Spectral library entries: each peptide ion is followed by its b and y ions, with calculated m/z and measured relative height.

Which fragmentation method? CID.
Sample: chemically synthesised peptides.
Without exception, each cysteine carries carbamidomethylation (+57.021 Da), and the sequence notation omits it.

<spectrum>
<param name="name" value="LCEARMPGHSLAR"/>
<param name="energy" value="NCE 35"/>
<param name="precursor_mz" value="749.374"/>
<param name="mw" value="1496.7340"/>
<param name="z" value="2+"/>
<masses>246.16 274.12 359.24 369.21 403.16 429.70 434.73 446.27 474.20 512.78 526.74 548.30 570.26 583.33 612.82 626.80 630.30 640.35 662.32 692.83 737.41 761.34 858.40 868.45 915.42 1024.55 1052.48 1139.51 1252.59 1323.63</masses>
<heights>2.0 3.0 3.0 3.0 3.0 2.0 2.0 6.0 4.0 4.0 8.0 100.0 18.0 5.0 22.0 4.0 26.0 7.0 16.0 5.0 60.0 10.0 1.0 38.0 5.0 2.0 10.0 3.0 3.0 23.0</heights>
<assignment>"y2" "b2" "y3" "y7^2" "b3" "b7^2" "y8^2" "y4" "b4" "y9^2" "b9^2" "y10^2" "b10^2" "y5" "y11^2" "b11^2" "b5" "y6" "b12^2" "y12^2" "y7" "b6" "b7" "y8" "b8" "y9" "b9" "b10" "b11" "b12"</assignment>
</spectrum>

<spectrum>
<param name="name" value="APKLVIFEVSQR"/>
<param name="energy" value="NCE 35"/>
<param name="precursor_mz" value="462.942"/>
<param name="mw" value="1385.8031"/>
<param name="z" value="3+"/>
<masses>175.12 195.61 245.14 297.19 303.18 309.66 311.72 383.20 385.25 390.21 410.28 439.74 449.77 489.28 499.31 509.34 542.82 606.85 609.86 618.32 622.43 658.39 765.39 769.50 898.54</masses>
<heights>7.0 2.0 13.0 13.0 16.0 7.0 11.0 44.0 31.0 99.0 1.0 9.0 100.0 83.0 74.0 15.0 10.0 6.0 5.0 44.0 48.0 3.0 14.0 16.0 16.0</heights>
<assignment>"y1" "y3^2" "y4^2" "b3" "y2" "y5^2" "b6^2" "y6^2" "b7^2" "y3" "b4" "y7^2" "b8^2" "y4" "b9^2" "b5" "b10^2" "b11^2" "y10^2" "y5" "b6" "y11^2" "y6" "b7" "b8"</assignment>
</spectrum>

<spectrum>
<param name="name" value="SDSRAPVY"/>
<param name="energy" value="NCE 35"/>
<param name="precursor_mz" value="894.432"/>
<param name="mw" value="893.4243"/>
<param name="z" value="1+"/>
<masses>378.20 446.20 449.24 517.24 692.37 713.36</masses>
<heights>3.0 7.0 1.0 5.0 100.0 8.0</heights>
<assignment>"y3" "b4" "y4" "b5" "y6" "b7"</assignment>
</spectrum>

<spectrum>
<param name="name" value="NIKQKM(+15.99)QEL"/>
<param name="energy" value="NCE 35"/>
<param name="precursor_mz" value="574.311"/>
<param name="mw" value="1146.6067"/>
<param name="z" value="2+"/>
<masses>228.13 242.65 356.23 389.20 444.24 460.75 484.29 508.76 517.29 536.24 612.38 664.33 759.42 792.39 887.48 920.49</masses>
<heights>22.0 8.0 7.0 6.0 11.0 100.0 20.0 49.0 58.0 17.0 14.0 23.0 7.0 37.0 9.0 58.0</heights>
<assignment>"b2" "b4^2" "b3" "y3" "b7^2" "y7^2" "b4" "b8^2" "y8^2" "y4" "b5" "y5" "b6" "y6" "b7" "y7"</assignment>
</spectrum>

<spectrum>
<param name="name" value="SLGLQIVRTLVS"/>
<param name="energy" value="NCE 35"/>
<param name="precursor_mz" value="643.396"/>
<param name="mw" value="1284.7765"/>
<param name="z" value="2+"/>
<masses>205.12 371.23 419.25 434.27 484.80 499.29 541.34 543.34 575.35 590.87 599.88 612.37 674.42 711.44 787.50 867.54 915.56 968.59 1081.67 1085.67</masses>
<heights>4.0 2.0 1.0 1.0 10.0 3.0 84.0 3.0 9.0 100.0 6.0 10.0 6.0 5.0 4.0 7.0 4.0 6.0 30.0 1.0</heights>
<assignment>"y2" "b4" "y4" "b8^2" "b9^2" "b5" "b10^2" "y10^2" "y5" "b11^2" "y11^2" "b6" "y6" "b7" "y7" "b8" "y8" "b9" "b10" "y10"</assignment>
</spectrum>

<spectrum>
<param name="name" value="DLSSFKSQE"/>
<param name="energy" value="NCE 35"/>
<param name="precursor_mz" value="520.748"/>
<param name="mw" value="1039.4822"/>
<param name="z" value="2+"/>
<masses>148.06 229.12 276.12 316.15 339.68 363.15 403.18 406.69 447.22 463.23 491.25 550.25 638.31 678.35 725.35 765.38 812.38 893.44</masses>
<heights>1.0 31.0 2.0 13.0 2.0 6.0 5.0 12.0 9.0 3.0 14.0 5.0 24.0 5.0 32.0 4.0 100.0 29.0</heights>
<assignment>"y1" "b2" "y2" "b3" "b6^2" "y3" "b4" "y7^2" "b8^2" "y8^2" "y4" "b5" "y5" "b6" "y6" "b7" "y7" "b8"</assignment>
</spectrum>

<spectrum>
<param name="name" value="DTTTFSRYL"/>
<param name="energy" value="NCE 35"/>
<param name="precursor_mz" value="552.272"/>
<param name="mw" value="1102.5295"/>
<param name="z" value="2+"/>
<masses>217.08 295.17 318.13 343.19 393.71 405.19 419.18 444.23 451.27 486.72 494.76 538.30 566.25 653.28 685.37 786.41 809.38 887.46 972.44</masses>
<heights>11.0 30.0 3.0 3.0 1.0 6.0 13.0 30.0 22.0 37.0 8.0 100.0 12.0 11.0 81.0 37.0 47.0 29.0 40.0</heights>
<assignment>"b2" "y2" "b3" "y5^2" "y6^2" "b7^2" "b4" "y7^2" "y3" "b8^2" "y8^2" "y4" "b5" "b6" "y5" "y6" "b7" "y7" "b8"</assignment>
</spectrum>

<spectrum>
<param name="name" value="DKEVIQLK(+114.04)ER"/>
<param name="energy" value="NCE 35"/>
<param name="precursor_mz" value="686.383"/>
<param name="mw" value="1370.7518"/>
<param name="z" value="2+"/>
<masses>244.13 304.16 357.20 373.17 413.74 450.77 472.24 500.30 546.30 564.82 585.32 599.33 628.87 659.38 713.38 787.44 826.47 900.53 999.59 1068.60 1128.64 1197.65</masses>
<heights>12.0 6.0 8.0 18.0 2.0 4.0 28.0 2.0 48.0 5.0 36.0 5.0 79.0 58.0 10.0 86.0 14.0 100.0 53.0 9.0 41.0 7.0</heights>
<assignment>"b2" "y2" "b6^2" "b3" "b7^2" "y6^2" "b4" "y7^2" "y3" "y8^2" "b5" "b9^2" "y9^2" "y4" "b6" "y5" "b7" "y6" "y7" "b8" "y8" "b9"</assignment>
</spectrum>

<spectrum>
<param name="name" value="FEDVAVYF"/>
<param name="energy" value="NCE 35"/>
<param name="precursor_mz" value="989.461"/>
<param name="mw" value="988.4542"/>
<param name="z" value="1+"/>
<masses>329.15 392.15 428.22 491.21 499.26 562.25 598.32 661.32 713.35 824.38</masses>
<heights>2.0 13.0 1.0 9.0 4.0 27.0 2.0 99.0 1.0 100.0</heights>
<assignment>"y2" "b3" "y3" "b4" "y4" "b5" "y5" "b6" "y6" "b7"</assignment>
</spectrum>

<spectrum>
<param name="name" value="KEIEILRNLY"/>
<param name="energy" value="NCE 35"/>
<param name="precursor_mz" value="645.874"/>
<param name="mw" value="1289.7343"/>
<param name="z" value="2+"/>
<masses>258.14 295.17 371.23 441.77 498.80 500.27 555.34 565.31 613.36 678.39 726.44 791.48 882.54 920.52 996.58 1033.60 1109.67 1162.65</masses>
<heights>8.0 2.0 10.0 2.0 28.0 7.0 100.0 32.0 11.0 45.0 11.0 41.0 12.0 41.0 9.0 65.0 3.0 56.0</heights>
<assignment>"b2" "y2" "b3" "b7^2" "b8^2" "b4" "b9^2" "y4" "b5" "y5" "b6" "y6" "b7" "y7" "b8" "y8" "b9" "y9"</assignment>
</spectrum>